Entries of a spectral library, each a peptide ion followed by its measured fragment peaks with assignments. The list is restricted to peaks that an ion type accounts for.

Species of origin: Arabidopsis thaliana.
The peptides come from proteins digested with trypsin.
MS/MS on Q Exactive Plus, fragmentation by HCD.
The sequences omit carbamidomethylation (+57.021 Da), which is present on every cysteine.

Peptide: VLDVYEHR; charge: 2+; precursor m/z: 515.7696
102.055 9 imm. E
110.072 34 imm. H
112.087 11 imm. R-NH3
136.076 33 imm. Y
158.092 19 y1-NH3+
175.119 89 y1+
185.165 100 a2+
201.123 11 int. LD-CO
213.160 27 b2+
229.117 13 int. LD
295.151 12 y2-NH3+
312.178 52 y2+
328.186 30 b3+
441.218 12 y3+
604.282 44 y4+
703.351 41 y5+
818.377 77 y6+
931.458 14 y7+
Confidence in the match: 99%

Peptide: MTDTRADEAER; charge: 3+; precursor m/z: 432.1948
102.055 13 imm. E
104.053 45 imm. M
112.087 12 imm. R-NH3
158.093 16 y1-NH3+
175.119 64 y1+
205.100 8 a2+
375.198 12 y3+
444.220 17 int. DTRA
474.231 100 y8++
504.242 18 y4+
531.745 15 y9++
582.267 21 y10++
619.269 9 y5+
690.305 19 y6+
Confidence in the match: 99%

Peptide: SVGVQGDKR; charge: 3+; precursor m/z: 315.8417
101.072 17 imm. Q
112.088 6 imm. R-NH3
159.113 100 a2+
175.119 41 y1+
187.108 6 b2+
293.159 15 y5-H2O++
293.651 27 y5-NH3++
303.215 66 y2+
475.263 16 y4+
586.299 12 y5-NH3+
603.322 27 y5+
Confidence in the match: 98%

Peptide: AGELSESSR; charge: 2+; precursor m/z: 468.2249
101.071 23 a2+
102.055 55 imm. E
112.087 8 imm. R-NH3
129.066 50 b2+
158.092 21 y1-NH3+
159.076 15 int. GE-CO
173.128 8 int. LS-CO
175.119 45 y1+
187.071 21 int. GE
201.123 9 int. LS
217.082 11 int. SE
230.113 14 a3+
245.125 10 y2-NH3+
258.108 32 b3+
262.151 10 y2+
349.183 32 y3+
460.214 14 y4-H2O+
478.225 24 y4+
547.244 11 y5-H2O+
565.257 100 y5+
678.343 47 y6+
864.407 9 y8+
Confidence in the match: 99%